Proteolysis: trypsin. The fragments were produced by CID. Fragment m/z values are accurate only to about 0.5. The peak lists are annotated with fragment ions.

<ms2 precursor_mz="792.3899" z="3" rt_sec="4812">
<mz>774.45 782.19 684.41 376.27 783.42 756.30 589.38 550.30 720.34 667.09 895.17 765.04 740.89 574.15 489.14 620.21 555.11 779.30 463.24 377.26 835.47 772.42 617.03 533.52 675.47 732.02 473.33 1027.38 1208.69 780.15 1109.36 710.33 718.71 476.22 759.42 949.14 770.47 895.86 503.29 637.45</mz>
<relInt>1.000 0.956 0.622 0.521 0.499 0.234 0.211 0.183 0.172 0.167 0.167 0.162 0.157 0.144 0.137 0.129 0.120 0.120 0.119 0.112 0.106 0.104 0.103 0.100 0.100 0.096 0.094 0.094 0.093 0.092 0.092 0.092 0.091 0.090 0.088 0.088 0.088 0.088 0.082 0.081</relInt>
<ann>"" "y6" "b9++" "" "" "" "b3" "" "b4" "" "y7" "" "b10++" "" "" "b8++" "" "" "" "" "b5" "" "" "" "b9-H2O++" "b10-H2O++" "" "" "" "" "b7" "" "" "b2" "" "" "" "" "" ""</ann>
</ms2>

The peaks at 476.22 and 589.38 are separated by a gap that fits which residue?
Gap: 113.16 | Match: leucine or isoleucine (L/I) | Residue mass: 113.08

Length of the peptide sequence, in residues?
Residues: 17.

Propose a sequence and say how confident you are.
[+229.1629]-VFIMDNC[+57.0215]EELIPEYLNF
Assignment confidence: 99%

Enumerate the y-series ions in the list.
y6 and y7.

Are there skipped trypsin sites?
Missed cleavages: none.